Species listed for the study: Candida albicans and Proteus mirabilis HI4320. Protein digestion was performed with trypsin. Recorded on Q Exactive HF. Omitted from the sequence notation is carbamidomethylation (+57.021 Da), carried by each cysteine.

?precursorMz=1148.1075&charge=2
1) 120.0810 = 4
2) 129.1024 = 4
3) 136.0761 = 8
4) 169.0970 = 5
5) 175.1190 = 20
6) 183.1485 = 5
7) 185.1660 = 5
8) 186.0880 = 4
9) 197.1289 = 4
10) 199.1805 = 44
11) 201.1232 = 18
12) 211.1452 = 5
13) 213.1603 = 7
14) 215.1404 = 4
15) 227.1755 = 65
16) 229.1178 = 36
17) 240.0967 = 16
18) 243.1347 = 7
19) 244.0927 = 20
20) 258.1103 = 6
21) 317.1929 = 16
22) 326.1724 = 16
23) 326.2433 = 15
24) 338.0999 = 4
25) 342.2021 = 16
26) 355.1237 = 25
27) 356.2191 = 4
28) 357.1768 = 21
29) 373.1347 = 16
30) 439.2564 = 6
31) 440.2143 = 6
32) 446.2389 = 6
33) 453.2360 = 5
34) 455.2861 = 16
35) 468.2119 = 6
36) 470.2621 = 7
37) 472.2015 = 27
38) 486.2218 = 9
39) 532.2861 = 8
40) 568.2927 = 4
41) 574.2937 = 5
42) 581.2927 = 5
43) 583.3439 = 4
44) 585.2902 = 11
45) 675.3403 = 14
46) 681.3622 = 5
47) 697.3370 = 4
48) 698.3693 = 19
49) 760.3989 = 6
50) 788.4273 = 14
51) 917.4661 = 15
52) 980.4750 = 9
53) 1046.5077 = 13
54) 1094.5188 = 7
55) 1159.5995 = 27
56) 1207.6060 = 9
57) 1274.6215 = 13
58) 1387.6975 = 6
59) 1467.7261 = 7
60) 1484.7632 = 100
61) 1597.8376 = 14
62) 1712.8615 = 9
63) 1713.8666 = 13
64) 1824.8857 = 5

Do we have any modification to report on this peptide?
No.

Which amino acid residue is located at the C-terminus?
Arginine, i.e. R.

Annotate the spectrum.
y1 +R	175.1190
y3 +AA	317.1929
y4 +E	446.2389
y5 +Q	574.2937
y6 +T	675.3403
y7 +L	788.4273
y8 +E	917.4661
y9 +E	1046.5077
y10 +I	1159.5995
y11 +D	1274.6215
y12 +L	1387.6975
y13 +P	1484.7632
y14 +L	1597.8376
y15 +D	1712.8615
b2 +II	227.1755
b3 +V	326.2433
b4 +E	455.2861
b5 +Q	583.3439
b6 +D	698.3693
y13-NH3	1467.7261
a2	199.1805
int LP-CO	183.1485
int IV-CO	185.1660
int LT-H2O	197.1289
int VE-CO	201.1232
int LP	211.1452
int IV	213.1603
int LT	215.1404
int VE	229.1178
int EQ-H2O	240.0967
int IE	243.1347
int QD	244.0927
int EQ	258.1103
int DLP	326.1724
int IVE	342.2021
int EQD-H2O	355.1237
int VEQ	357.1768
int EQD	373.1347
int DLPL	439.2564
int IVEQ	470.2621
int VEQD	472.2015
int EQDL	486.2218
int PLDIE	568.2927
int PLDIEE	697.3370
y15+i	1713.8666

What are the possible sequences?
IIVEQDLPLDIEELTQEAAR
Match probability: 99%

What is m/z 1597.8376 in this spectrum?
The ion y14 gives the peak at m/z 1597.8376; it corresponds to the last 14 residues (LPLDIEELTQEAAR), charge 1+.

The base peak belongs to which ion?
The peak at m/z 1484.7632 is assigned to y13, which represents the last 13 residues (PLDIEELTQEAAR), charge 1+.

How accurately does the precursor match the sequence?
Error 0.0 ppm vs. calculated m/z 1148.1076.